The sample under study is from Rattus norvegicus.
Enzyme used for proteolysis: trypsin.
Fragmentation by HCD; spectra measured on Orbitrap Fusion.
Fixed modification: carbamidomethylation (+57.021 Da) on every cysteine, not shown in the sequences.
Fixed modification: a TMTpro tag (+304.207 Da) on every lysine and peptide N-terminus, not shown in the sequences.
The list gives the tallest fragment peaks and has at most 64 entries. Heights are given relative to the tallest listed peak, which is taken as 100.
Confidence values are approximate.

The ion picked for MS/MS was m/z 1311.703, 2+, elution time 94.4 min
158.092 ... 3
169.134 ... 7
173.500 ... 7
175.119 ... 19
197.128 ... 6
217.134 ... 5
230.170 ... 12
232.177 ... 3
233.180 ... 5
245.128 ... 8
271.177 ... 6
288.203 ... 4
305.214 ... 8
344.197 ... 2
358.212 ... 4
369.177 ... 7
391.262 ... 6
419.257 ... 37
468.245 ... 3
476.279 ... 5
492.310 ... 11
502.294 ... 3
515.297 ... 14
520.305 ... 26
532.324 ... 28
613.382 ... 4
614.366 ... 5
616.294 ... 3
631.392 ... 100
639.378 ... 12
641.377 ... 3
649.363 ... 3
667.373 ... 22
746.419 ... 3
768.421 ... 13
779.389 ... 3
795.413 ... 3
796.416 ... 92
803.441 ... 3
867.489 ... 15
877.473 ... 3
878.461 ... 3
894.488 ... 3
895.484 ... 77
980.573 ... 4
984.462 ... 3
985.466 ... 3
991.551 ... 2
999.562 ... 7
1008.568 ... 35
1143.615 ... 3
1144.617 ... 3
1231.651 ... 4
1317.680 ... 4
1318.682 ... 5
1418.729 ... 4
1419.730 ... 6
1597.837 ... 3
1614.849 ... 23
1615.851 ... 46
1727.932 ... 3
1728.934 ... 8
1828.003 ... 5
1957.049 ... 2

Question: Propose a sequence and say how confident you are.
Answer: NTFEVIPVTSSGSPVGDVPFIR (99%)

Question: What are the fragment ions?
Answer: y1 175.12; y2 288.20; y4 532.32; y5 631.39; y6 746.42; y7 803.44; y9 999.56; y11 1143.62; y13 1317.68; y14 1418.73; y16 1614.85; y17 1727.93; b1 419.26; b2 520.31; b3 667.37; b4 796.42; b5 895.48; b6 1008.57; y1-NH3 158.09; y2-NH3 271.18; y4-NH3 515.30; y5-NH3 614.37; b2-H2O 502.29; b3-H2O 649.36; b4-NH3 779.39; b5-H2O 877.47; b5-NH3 878.46; b6-NH3 991.55; a1 391.26; a2 492.31; a3 639.38; a4 768.42; a5 867.49; a6 980.57; int PV-CO 169.13; int PV 197.13; int PF-CO 217.13; int PF 245.13; int VPF 344.20; int PFI 358.21; int PVGD 369.18; int PVGDV 468.25; tag ion 305.21; y11 iso1 1144.62; y13 iso1 1318.68; y14 iso1 1419.73

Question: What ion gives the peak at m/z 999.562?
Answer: m/z 999.562 represents y9, namely the last 9 residues (PVGDVPFIR), charge 1+.

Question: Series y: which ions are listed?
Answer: y1, y2, y4, y5, y6, y7, y9, y11, y13, y14, y16 and y17.

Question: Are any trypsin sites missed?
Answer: It has none.